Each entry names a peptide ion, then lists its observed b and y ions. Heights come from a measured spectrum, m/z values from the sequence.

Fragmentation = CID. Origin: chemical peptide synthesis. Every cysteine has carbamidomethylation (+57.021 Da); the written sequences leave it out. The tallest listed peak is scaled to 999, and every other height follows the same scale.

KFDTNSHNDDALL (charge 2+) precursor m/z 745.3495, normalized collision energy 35
(245.186;14) <y2>
(276.171;4) <b2>
(316.223;11) <y3>
(391.198;18) <b3>
(399.193;10) <y7(2+)>
(431.250;4) <y4>
(472.715;11) <b8(2+)>
(492.245;5) <b4>
(530.228;17) <b9(2+)>
(546.277;5) <y5>
(550.254;4) <y10(2+)>
(587.742;126) <b10(2+)>
(606.288;28) <b5>
(607.768;9) <y11(2+)>
(623.260;388) <b11(2+)>
(660.320;14) <y6>
(679.802;999) <b12(2+)>
(681.302;71) <y12(2+)>
(693.320;22) <b6>
(797.379;17) <y7>
(830.379;66) <b7>
(884.411;24) <y8>
(944.422;20) <b8>
(998.454;12) <y9>
(1059.449;38) <b9>
(1099.501;36) <y10>
(1174.476;41) <b10>
(1214.528;23) <y11>
(1245.513;44) <b11>
(1358.597;2) <b12>
(1361.597;27) <y12>

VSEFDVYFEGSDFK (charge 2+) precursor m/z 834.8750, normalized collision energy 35
(294.181;85) <y2>
(316.150;30) <b3>
(409.208;57) <y3>
(415.190;8) <y7(2+)>
(463.219;54) <b4>
(496.240;88) <y4>
(546.256;3) <y9(2+)>
(553.262;352) <y5>
(578.246;135) <b5>
(677.304;233) <y11(2+)>
(677.314;233) <b6>
(682.304;227) <y6>
(741.825;80) <y12(2+)>
(785.341;40) <y13(2+)>
(829.373;122) <y7>
(840.377;15) <b7>
(987.446;78) <b8>
(992.436;999) <y8>
(1091.504;230) <y9>
(1116.488;128) <b9>
(1173.510;52) <b10>
(1206.531;275) <y10>
(1260.542;31) <b11>
(1353.600;165) <y11>
(1375.569;59) <b12>
(1482.642;55) <y12>
(1522.637;29) <b13>
(1569.674;9) <y13>

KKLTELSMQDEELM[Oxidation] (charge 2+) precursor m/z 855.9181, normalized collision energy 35
(257.197;10) <b2>
(279.137;100) <y2>
(370.281;39) <b3>
(408.180;15) <y3>
(466.268;3) <b8(2+)>
(471.329;43) <b4>
(530.297;5) <b9(2+)>
(537.222;50) <y4>
(587.810;38) <b10(2+)>
(600.372;106) <b5>
(652.249;55) <y5>
(652.332;55) <b11(2+)>
(713.456;338) <b6>
(716.853;232) <b12(2+)>
(773.395;999) <b13(2+)>
(780.308;129) <y6>
(800.488;142) <b7>
(911.349;103) <y7>
(931.528;183) <b8>
(998.381;121) <y8>
(1059.587;185) <b9>
(1111.465;93) <y9>
(1174.614;300) <b10>
(1240.507;31) <y10>
(1303.656;110) <b11>
(1341.555;34) <y11>
(1432.699;241) <b12>
(1454.639;21) <y12>
(1545.783;125) <b13>
(1582.734;22) <y13>

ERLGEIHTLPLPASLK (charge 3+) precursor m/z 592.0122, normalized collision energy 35
(174.118;1) <y3(2+)>
(200.121;4) <b3(2+)>
(258.163;5) <y5(2+)>
(260.197;15) <y2>
(286.151;12) <b2>
(293.153;2) <b5(2+)>
(347.229;21) <y3>
(349.695;3) <b6(2+)>
(363.231;38) <y7(2+)>
(399.235;10) <b3>
(418.225;236) <b7(2+)>
(418.266;236) <y4>
(419.773;26) <y8(2+)>
(456.257;28) <b4>
(468.749;421) <b8(2+)>
(515.319;97) <y5>
(525.291;337) <b9(2+)>
(538.827;78) <y10(2+)>
(573.817;134) <b10(2+)>
(585.299;358) <b5>
(628.403;27) <y6>
(630.359;83) <b11(2+)>
(678.885;22) <b12(2+)>
(688.401;39) <y13(2+)>
(698.383;173) <b6>
(714.404;39) <b13(2+)>
(725.456;999) <y7>
(744.943;38) <y14(2+)>
(757.920;68) <b14(2+)>
(814.462;58) <b15(2+)>
(822.993;14) <y15(2+)>
(835.442;42) <b7>
(838.540;194) <y8>
(936.490;23) <b8>
(939.587;211) <y9>
(1049.574;19) <b9>
(1076.646;1) <y10>
(1146.627;1) <b10>
(1189.730;1) <y11>
(1259.711;4) <b11>

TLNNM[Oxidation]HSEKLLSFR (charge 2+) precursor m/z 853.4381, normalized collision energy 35
(322.187;80) <y2>
(329.182;18) <b3>
(409.219;412) <y3>
(443.225;50) <b4>
(446.766;11) <y7(2+)>
(472.201;12) <b8(2+)>
(490.282;18) <y8(2+)>
(522.303;363) <y4>
(536.248;12) <b9(2+)>
(558.812;44) <y9(2+)>
(590.260;61) <b5>
(632.329;112) <y10(2+)>
(635.388;436) <y5>
(649.332;73) <b11(2+)>
(689.351;272) <y11(2+)>
(727.319;147) <b6>
(746.372;999) <y12(2+)>
(763.482;512) <y6>
(766.382;49) <b13(2+)>
(814.351;142) <b7>
(892.525;186) <y7>
(943.394;180) <b8>
(979.557;556) <y8>
(1071.489;152) <b9>
(1116.616;647) <y9>
(1184.573;81) <b10>
(1263.651;82) <y10>
(1297.657;233) <b11>
(1377.694;41) <y11>
(1384.689;44) <b12>
(1491.737;28) <y12>
(1531.757;71) <b13>

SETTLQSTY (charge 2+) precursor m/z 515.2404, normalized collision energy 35
(182.081;104) <y1>
(217.082;20) <b2>
(283.129;999) <y2>
(318.130;16) <b3>
(370.161;291) <y3>
(419.177;14) <b4>
(498.219;170) <y4>
(532.261;92) <b5>
(611.304;16) <y5>
(660.320;340) <b6>
(712.351;11) <y6>
(747.352;11) <b7>
(813.399;13) <y7>
(848.400;114) <b8>

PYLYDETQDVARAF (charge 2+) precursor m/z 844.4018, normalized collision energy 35
(237.123;1) <y2>
(261.123;115) <b2>
(374.207;200) <b3>
(393.224;147) <y3>
(403.711;1) <y7(2+)>
(454.235;1) <y8(2+)>
(464.262;253) <y4>
(518.757;2) <y9(2+)>
(537.271;85) <b4>
(563.330;224) <y5>
(576.270;1) <y10(2+)>
(652.298;261) <b5>
(657.802;9) <y11(2+)>
(678.357;212) <y6>
(714.344;28) <y12(2+)>
(726.344;999) <b12(2+)>
(761.862;817) <b13(2+)>
(781.340;65) <b6>
(795.875;45) <y13(2+)>
(806.416;168) <y7>
(882.388;43) <b7>
(907.463;285) <y8>
(1010.447;69) <b8>
(1036.506;358) <y9>
(1125.474;171) <b9>
(1151.533;469) <y10>
(1224.542;123) <b10>
(1295.579;82) <b11>
(1314.596;441) <y11>
(1427.680;313) <y12>
(1451.680;7) <b12>
(1522.717;4) <b13>
(1590.743;27) <y13>

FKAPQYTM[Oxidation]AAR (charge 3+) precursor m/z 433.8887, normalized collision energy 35
(159.100;15) <y3(2+)>
(174.108;1) <b3(2+)>
(175.119;64) <y1>
(222.634;5) <b4(2+)>
(232.618;64) <y4(2+)>
(246.156;97) <y2>
(276.171;597) <b2>
(283.142;374) <y5(2+)>
(286.663;333) <b5(2+)>
(317.193;397) <y3>
(347.208;140) <b3>
(364.673;377) <y6(2+)>
(368.195;299) <b6(2+)>
(418.719;474) <b7(2+)>
(444.261;19) <b4>
(464.229;652) <y4>
(477.229;201) <y8(2+)>
(492.236;319) <b8(2+)>
(512.748;999) <y9(2+)>
(527.755;61) <b9(2+)>
(563.273;47) <b10(2+)>
(565.276;547) <y5>
(572.319;225) <b5>
(576.795;108) <y10(2+)>
(728.340;320) <y6>
(735.382;141) <b6>
(836.430;30) <b7>
(856.398;17) <y7>
(953.451;3) <y8>
(1024.488;1) <y9>

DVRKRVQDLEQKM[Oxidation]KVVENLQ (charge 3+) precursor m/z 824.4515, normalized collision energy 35
(250.153;4) <b4(2+)>
(260.160;28) <y2>
(328.204;10) <b5(2+)>
(371.204;17) <b3>
(374.203;22) <y3>
(377.738;14) <b6(2+)>
(415.243;12) <y7(2+)>
(441.767;186) <b7(2+)>
(488.760;18) <y8(2+)>
(499.281;507) <b8(2+)>
(499.299;507) <b4>
(503.246;28) <y4>
(552.808;14) <y9(2+)>
(555.823;54) <b9(2+)>
(602.314;87) <y5>
(616.837;17) <y10(2+)>
(620.344;269) <b10(2+)>
(655.400;29) <b5>
(681.358;38) <y11(2+)>
(684.373;112) <b11(2+)>
(737.900;698) <y12(2+)>
(748.421;222) <b12(2+)>
(754.468;999) <b6>
(795.414;65) <y13(2+)>
(829.478;35) <y7>
(859.443;21) <y14(2+)>
(882.527;35) <b7>
(885.986;104) <b14(2+)>
(908.977;39) <y15(2+)>
(935.520;222) <b15(2+)>
(976.513;99) <y8>
(985.054;211) <b16(2+)>
(987.028;19) <y16(2+)>
(997.554;73) <b8>
(1049.576;299) <b17(2+)>
(1051.075;67) <y17(2+)>
(1104.608;71) <y9>
(1106.597;102) <b18(2+)>
(1110.638;15) <b9>
(1163.139;397) <b19(2+)>
(1178.660;7) <y19(2+)>
(1232.667;37) <y10>
(1239.680;36) <b10>
(1361.709;14) <y11>
(1367.739;4) <b11>
(1474.793;76) <y12>
(1495.834;6) <b12>

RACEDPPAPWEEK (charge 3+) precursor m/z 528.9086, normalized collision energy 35
(194.592;6) <b3(2+)>
(203.103;5) <y3(2+)>
(228.146;18) <b2>
(259.113;115) <b4(2+)>
(276.155;26) <y2>
(316.626;80) <b5(2+)>
(344.669;158) <y5(2+)>
(365.153;389) <b6(2+)>
(380.187;10) <y6(2+)>
(388.176;105) <b3>
(405.198;17) <y3>
(413.679;214) <b7(2+)>
(428.714;250) <y7(2+)>
(449.198;381) <b8(2+)>
(477.240;999) <y8(2+)>
(517.219;881) <b4>
(590.764;295) <b10(2+)>
(591.277;48) <y4>
(632.246;820) <b5>
(655.285;539) <b11(2+)>
(679.290;9) <y11(2+)>
(688.330;365) <y5>
(714.809;7) <y12(2+)>
(729.298;158) <b6>
(759.367;80) <y6>
(826.351;1) <b7>
(856.420;354) <y7>
(897.388;69) <b8>
(953.473;60) <y8>
(1068.500;1) <y9>